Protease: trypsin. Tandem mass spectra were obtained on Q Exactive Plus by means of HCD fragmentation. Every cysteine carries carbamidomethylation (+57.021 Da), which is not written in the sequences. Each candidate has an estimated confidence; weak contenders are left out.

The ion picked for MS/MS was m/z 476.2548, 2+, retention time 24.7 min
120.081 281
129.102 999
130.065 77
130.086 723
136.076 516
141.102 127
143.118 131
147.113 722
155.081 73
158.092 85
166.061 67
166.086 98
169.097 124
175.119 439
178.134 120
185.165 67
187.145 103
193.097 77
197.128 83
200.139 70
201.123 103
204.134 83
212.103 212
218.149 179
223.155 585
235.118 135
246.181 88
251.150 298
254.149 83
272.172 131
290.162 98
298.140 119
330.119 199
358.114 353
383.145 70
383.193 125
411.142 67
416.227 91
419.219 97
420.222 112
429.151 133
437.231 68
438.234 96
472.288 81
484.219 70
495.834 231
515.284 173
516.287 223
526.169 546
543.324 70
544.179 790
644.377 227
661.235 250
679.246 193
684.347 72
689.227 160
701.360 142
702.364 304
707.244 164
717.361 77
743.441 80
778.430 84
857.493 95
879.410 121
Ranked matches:
1. HIWPAEAK (confidence 98%)
Precursor error: -2.5 ppm | Explained intensity: 34% | Cleavages seen: 4 of 7 | Precursor neutral mass: 950.495 Da | Residues whose order the peaks leave open: H1-I2, P4-E6
Matched peaks: 129.102 y1-H2O, 130.086 y1-NH3, 147.113 y1, 200.139 y2-H2O, 201.123 y2-NH3, 218.149 y2, 223.155 a2, 251.150 b2, 298.140 int PAE, 419.219 b3-H2O, 437.231 b3, 484.219 int WPAE, 515.284 y5, 701.360 y6